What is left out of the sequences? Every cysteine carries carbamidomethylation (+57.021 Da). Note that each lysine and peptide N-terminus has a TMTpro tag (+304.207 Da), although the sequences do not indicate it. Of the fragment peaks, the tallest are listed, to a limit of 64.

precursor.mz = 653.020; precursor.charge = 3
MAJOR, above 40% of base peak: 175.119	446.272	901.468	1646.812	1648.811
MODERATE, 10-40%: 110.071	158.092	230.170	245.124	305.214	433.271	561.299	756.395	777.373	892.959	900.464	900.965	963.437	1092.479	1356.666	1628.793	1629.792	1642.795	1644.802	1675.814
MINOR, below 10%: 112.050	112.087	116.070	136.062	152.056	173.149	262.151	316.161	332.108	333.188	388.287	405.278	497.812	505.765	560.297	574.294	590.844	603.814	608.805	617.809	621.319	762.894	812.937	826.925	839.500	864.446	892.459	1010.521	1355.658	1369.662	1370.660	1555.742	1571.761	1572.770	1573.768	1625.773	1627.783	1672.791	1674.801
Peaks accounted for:
- y1, 175.119
- y2, 262.151
- y3, 333.188
- y4, 446.272
- y5, 561.299
- y7, 777.373
- y9, 963.437
- y10, 1092.479
- y11++, 762.894
- b1, 433.271
- b3++, 497.812
- b5++, 590.844
- b8++, 756.395
- b9++, 812.937
- y1-NH3, 158.092
- y2-NH3, 245.124
- y3-NH3, 316.161
- a1, 405.278
- SED internal, 332.108
- immonium R-NH3, 112.087
- cleaved tag, 305.214
Ranking:
1. QKEGESEDLASR, very strong
Chemical formula: C69[13C]14H139N19[15N]4O30; Calculated monoisotopic mass: 1956.0409 Da; Explained intensity: 38%; From protein: Golgin subfamily A member 2 (GOLGA2, Q08379); Residues: 246-257; Taxon: Homo sapiens; Residues whose order the peaks leave open: G4-E5, S6-E7

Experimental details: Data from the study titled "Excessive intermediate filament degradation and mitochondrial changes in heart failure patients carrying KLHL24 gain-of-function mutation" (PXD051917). Organism of origin: Homo sapiens. For digestion, trypsin was used. Mass spectrometer: Orbitrap Exploris 480. Fragmentation method: HCD.